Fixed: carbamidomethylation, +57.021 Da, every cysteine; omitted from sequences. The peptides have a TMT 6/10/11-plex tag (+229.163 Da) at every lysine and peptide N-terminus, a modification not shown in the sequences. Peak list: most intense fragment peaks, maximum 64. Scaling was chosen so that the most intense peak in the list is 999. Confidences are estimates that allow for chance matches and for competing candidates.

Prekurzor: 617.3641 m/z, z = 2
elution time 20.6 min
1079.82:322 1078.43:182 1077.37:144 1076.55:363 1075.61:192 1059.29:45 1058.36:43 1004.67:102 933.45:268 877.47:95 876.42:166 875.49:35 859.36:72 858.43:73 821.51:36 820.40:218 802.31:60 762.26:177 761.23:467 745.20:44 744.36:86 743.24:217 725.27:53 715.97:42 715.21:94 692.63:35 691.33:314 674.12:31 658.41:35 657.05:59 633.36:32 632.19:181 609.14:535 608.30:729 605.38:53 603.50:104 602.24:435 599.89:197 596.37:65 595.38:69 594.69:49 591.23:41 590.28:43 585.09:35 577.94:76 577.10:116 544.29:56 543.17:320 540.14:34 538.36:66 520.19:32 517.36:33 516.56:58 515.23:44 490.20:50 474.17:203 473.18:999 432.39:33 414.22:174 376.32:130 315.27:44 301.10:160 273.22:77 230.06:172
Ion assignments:
376.32  y1 +K
490.20  y2 +N
691.33  y4 +NS
820.40  y5 +E
933.45  y6 +L
301.10  b1 +A
414.22  b2 +L
543.17  b3 +E
744.36  b5 +NS
858.43  b6 +N
802.31  y5-H2O
273.22  a1
515.23  a3
608.30  precursor-H2O++
544.29  b3 M+1
745.20  b5 M+1
821.51  y5 M+1
Plausible peptides:
1. ALENSNK	0.99
Elemental formula: C47[13C]8H94N12[15N]2O17 | Monoisotopic mass: 1232.7130 Da | Share of listed intensity explained: 30% | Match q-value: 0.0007 | Observed mass: 1232.714 Da | Order not shown by the fragments: N4-S5

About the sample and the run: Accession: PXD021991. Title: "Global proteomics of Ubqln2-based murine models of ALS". Species in the dataset: Homo sapiens and Mus musculus. Sample conditions: material: hippocampus; tmt channels: Ubqln2 knockout and wild type littermates mixed; method: TMT10-plex SPS-MS3, Orbitrap Fusion; fraction: 4. Proteins were subjected to digestion with trypsin. The technique used to fragment the peptides was CID. Low-resolution MS/MS; allow 0.5 m/z on fragment masses.